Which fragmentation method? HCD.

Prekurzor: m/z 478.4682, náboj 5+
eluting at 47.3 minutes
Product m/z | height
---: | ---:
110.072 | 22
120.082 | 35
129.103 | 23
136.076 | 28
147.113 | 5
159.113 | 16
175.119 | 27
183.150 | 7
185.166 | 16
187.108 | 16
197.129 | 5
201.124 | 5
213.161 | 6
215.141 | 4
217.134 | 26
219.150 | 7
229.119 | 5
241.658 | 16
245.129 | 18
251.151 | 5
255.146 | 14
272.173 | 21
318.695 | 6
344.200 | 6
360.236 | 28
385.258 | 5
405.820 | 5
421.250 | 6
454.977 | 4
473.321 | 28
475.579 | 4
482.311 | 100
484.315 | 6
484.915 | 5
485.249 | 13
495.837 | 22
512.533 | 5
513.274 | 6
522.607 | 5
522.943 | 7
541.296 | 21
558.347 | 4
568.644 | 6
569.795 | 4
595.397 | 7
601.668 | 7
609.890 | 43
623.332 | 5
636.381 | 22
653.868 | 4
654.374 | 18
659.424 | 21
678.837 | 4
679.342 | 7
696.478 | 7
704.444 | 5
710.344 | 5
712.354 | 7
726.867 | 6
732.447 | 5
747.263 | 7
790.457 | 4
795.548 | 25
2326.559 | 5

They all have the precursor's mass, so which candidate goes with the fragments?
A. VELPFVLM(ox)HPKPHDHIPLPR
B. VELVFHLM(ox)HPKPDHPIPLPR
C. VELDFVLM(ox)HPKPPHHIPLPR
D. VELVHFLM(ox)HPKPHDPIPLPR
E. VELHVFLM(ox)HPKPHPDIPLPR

A, VELPFVLM(ox)HPKPHDHIPLPR. In terms of matched b and y ions, the counts are 13 for A, 7 for B, 8 for C, 7 for D and 7 for E.

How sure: 0.99
Peaks accounted for: 175.119 y1, 272.173 y2, 385.258 y3, 482.311 y4, 241.658 y4++, 595.397 y5, 732.447 y6, 541.296 y9++, 653.868 y11++, 568.644 y14+++, 601.668 y15+++, 229.119 b2, 654.374 b11++, 255.146 y2-NH3, 421.250 b4-H2O, 201.124 a2, 344.200 internal PFV, 712.354 internal PKPHDH, 110.072 immonium H, 120.082 immonium F